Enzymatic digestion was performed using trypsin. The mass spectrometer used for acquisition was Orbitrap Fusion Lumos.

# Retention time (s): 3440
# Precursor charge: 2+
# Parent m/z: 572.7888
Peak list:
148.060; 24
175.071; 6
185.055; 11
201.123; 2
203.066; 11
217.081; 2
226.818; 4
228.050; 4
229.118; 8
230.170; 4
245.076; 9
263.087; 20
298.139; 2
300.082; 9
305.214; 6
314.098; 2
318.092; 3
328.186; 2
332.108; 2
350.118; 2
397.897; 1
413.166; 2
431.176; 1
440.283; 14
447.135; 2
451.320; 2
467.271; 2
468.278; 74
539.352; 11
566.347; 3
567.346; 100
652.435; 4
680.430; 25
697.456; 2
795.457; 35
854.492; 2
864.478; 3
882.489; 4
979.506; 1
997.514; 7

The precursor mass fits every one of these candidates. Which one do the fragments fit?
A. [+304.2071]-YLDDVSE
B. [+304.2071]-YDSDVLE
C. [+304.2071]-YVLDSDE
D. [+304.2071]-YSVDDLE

The answer is C.

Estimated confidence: high, 99%
Peak labels: b2 (567.35), b1 (468.28), b4 (795.46), b3 (680.43), y1 (148.06), y2 (263.09), a1 (440.28), a2 (539.35), internal-DS (203.07), internal-DS-H2O (185.06), y2-H2O (245.08), internal-DSD-H2O (300.08), internal-LD (229.12), b6 (997.51), intact tag (305.21), internal-DS-CO (175.07), b5 (882.49), a3 (652.44), b5-H2O (864.48), internal-DSD (318.09), internal-VLD (328.19), y3-H2O (332.11), y3 (350.12), y4-H2O (447.14), a5 (854.49), internal-LD-CO (201.12), b6-H2O (979.51), internal-LDSD (431.18)